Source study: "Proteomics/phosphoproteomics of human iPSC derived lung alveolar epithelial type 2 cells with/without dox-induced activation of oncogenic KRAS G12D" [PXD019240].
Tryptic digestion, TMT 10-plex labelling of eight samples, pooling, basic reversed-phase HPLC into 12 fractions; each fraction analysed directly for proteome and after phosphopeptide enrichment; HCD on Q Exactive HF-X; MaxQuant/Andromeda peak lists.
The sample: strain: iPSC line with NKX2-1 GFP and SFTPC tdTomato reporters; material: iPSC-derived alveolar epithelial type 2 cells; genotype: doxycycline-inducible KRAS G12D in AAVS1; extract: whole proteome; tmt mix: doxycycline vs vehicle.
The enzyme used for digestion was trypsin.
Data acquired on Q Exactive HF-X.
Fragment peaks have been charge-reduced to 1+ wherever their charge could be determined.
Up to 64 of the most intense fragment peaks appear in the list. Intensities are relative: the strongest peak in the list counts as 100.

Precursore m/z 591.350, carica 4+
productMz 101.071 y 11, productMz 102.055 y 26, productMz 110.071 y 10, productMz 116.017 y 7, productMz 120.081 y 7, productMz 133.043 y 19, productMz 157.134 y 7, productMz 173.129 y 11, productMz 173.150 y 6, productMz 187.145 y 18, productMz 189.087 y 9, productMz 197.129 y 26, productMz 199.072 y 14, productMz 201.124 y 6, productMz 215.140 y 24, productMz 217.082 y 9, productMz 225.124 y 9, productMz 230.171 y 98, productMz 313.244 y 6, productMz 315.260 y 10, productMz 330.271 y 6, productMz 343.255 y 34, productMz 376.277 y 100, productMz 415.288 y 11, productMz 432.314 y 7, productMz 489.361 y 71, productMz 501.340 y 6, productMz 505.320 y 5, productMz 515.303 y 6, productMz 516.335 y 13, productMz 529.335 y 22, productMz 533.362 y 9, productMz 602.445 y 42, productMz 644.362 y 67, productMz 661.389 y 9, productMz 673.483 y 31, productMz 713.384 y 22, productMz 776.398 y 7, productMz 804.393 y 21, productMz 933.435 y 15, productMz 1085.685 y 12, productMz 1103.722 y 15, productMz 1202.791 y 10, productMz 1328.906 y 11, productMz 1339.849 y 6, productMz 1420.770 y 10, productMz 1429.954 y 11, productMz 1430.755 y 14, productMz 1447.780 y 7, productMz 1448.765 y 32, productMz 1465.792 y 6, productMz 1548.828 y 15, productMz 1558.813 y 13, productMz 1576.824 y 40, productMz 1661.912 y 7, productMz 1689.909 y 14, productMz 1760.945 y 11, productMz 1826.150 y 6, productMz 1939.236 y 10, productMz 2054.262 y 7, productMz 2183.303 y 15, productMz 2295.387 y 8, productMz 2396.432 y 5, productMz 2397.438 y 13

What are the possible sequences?
(tmt)-LWDC(cam)ETGK(tmt)QLALLK(tmt)
Estimated confidence: confident, 99%

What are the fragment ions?
y1: 376.277
y2: 489.361
y3: 602.445
y4: 673.483
y8: 1328.906
y9: 1429.954
b1: 343.255
b2: 529.335
b3: 644.362
b4: 804.393
b5: 933.435
b8: 1448.765
b9: 1576.824
b10: 1689.909
b11: 1760.945
b8-H2O: 1430.755
b9-H2O: 1558.813
a1: 315.260
a2: 501.340
a4: 776.398
a8: 1420.770
a9: 1548.828
a10: 1661.912
internal GK(tmt): 415.288
internal TGK(tmt): 516.335
imm. Q: 101.071
imm. E: 102.055
imm. C(cam): 133.043
tag ion: 230.171

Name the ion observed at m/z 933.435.
m/z 933.435 is labelled b5, which refers to the first 5 residues (LWDCE), charge 1+.

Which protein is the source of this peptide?
Eukaryotic translation initiation factor 3 subunit I (EIF3I, Q13347), residues 78 to 91.

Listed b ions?
b1, b2, b3, b4, b5, b8, b9, b10 and b11.